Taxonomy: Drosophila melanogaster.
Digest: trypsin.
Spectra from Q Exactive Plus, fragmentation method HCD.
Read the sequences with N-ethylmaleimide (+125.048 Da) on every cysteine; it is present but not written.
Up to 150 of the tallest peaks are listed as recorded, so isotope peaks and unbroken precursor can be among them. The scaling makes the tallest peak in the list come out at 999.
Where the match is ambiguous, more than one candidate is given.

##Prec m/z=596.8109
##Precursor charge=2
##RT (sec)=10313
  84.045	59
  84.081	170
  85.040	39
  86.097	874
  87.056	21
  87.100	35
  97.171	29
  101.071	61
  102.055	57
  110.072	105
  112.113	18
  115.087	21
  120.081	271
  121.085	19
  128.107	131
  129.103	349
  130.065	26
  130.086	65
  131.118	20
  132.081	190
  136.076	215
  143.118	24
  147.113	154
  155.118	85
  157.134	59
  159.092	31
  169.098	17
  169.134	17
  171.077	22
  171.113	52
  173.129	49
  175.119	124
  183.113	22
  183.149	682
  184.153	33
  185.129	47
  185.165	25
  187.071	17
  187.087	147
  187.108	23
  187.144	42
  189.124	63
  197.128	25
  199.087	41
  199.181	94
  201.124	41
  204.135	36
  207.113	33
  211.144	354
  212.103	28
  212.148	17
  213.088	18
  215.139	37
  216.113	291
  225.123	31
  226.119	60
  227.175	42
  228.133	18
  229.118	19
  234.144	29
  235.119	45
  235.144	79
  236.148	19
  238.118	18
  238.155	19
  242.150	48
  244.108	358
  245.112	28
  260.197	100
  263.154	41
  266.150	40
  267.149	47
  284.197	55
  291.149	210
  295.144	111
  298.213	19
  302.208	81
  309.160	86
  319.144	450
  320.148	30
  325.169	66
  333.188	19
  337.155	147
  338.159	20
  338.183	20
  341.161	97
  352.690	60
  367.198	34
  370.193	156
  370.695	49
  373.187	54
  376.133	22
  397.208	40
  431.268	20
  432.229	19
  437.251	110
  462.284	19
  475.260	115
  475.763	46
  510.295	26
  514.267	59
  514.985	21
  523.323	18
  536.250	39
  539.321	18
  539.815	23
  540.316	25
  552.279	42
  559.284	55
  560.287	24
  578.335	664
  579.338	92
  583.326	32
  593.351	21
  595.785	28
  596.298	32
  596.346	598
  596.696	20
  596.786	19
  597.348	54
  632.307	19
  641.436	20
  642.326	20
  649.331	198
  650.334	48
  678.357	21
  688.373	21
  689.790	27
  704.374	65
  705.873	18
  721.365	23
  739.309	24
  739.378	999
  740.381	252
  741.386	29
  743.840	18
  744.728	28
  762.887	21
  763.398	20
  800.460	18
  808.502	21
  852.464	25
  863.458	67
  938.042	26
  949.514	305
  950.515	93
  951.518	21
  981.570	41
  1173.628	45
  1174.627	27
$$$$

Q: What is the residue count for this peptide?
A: Length: 10 residues.

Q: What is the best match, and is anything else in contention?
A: GWPIPQFYGK (prob. 99%)

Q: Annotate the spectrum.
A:
84.045 imm(Q-NH3)
84.081 imm(K-NH3)
86.097 imm(L/I)
87.100 imm(L/I) isotope
101.071 imm(Q)
120.081 imm(F)
121.085 imm(F) isotope
129.103 y1-H2O
130.086 y1-NH3
136.076 imm(Y)
147.113 y1
159.092 imm(W)
187.108 y2-NH3
204.135 y2
216.113 a2
244.108 b2
245.112 b2 isotope
341.161 b3
367.198 y3
370.193 y6++
370.695 y6++ isotope
373.187 int PQF
475.260 y8++
475.763 y8++ isotope
514.267 y4
536.250 int PQFY
583.326 int PIPQF
642.326 y5
739.378 y6
740.381 y6 isotope
741.386 y6 2nd isotope
852.464 y7
949.514 y8
950.515 y8 isotope
951.518 y8 2nd isotope

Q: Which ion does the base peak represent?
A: The annotation at m/z 739.378 is y6, which stands for the last 6 residues (PQFYGK), charge 1+.

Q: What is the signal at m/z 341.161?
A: Ion b3 is the peak at m/z 341.161: the first 3 residues (GWP), charge 1+.

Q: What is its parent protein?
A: Post-GPI attachment to proteins factor 3 (PGAP3, Q7K0P4), residues 91 to 100.